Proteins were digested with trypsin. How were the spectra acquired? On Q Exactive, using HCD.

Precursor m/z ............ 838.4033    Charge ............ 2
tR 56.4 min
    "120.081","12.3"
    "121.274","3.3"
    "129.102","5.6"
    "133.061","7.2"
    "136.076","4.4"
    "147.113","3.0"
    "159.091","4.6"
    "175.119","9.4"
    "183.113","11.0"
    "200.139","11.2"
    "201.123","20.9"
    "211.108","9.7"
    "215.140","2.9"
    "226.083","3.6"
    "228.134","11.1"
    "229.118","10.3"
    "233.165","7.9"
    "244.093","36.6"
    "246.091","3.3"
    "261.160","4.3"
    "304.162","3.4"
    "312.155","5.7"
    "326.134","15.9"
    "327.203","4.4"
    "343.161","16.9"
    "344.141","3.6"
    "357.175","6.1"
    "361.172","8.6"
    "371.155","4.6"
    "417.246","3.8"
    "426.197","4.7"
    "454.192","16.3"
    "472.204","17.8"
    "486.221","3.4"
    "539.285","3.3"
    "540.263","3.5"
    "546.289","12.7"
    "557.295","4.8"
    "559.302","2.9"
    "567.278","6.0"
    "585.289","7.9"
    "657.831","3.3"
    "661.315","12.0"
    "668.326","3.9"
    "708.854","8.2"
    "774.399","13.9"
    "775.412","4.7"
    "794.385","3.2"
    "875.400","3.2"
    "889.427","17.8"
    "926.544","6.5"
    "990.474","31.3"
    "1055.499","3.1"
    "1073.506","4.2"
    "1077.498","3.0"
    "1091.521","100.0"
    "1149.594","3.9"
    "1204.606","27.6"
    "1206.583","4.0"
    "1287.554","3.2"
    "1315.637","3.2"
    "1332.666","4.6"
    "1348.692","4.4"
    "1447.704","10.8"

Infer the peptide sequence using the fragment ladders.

The 2+ precursor at m/z 838.4033 corresponds to a neutral mass of 1674.792 Da.

y ladder from the C-terminus, baseline water + proton = 19.018:
y1 175.119: +156.101 = R
y2 304.162: +129.043 = E
y3 417.246: +113.084 = L/I
y4 546.289: +129.043 = E
y5 661.315: +115.026 = D
y6 774.399: +113.084 = L/I
y7 889.427: +115.028 = D
y8 990.474: +101.047 = T
y9 1091.521: +101.047 = T
y10 1204.606: +113.085 = L/I
y11 1332.666: +128.060 = Q
y12 1447.704: +115.038 = D
MH+ - last y ion: 228.10 = a gap, perhaps D + L/I, or E + V, or M + P, or N + N

Start at 1.007 (a proton) and follow the b series from the N-terminus:
b2 229.118: +228.111 = a gap, perhaps D + L/I, or E + V, or M + P
b3 344.141: +115.023 = D
b4 472.204: +128.063 = Q
b5 585.289: +113.085 = L/I

Partial sequence: [228.111]DQLTTDLDELER. Mass does not tell L from I, so L stands for either.

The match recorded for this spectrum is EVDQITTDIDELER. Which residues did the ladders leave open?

228.111: EV, 228.111 by calculation
Its calculated mass is 1674.795 Da, and the precursor gives 1674.792.

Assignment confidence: 99%
Peaks accounted for:
- y9, 1091.521
- DQ internal, 244.093
- y8, 990.474
- y10, 1204.606
- a2, 201.123
- b4, 472.204
- y7, 889.427
- VDQ internal, 343.161
- b4-18, 454.192
- b3-18, 326.134
- y6, 774.399
- y4, 546.289
- y5, 661.315
- y12, 1447.704
- b2, 229.118
- b2-18, 211.108
- y1, 175.119
- b5, 585.289
- DQI internal, 357.175
- b5-18, 567.278
- a5, 557.295
- y11, 1332.666
- y9-18, 1073.506
- b6-18, 668.326
- y3, 417.246
- b3, 344.141
- y2, 304.162
- y11-18^2+, 657.831
- y11-17, 1315.637
- IT internal, 215.140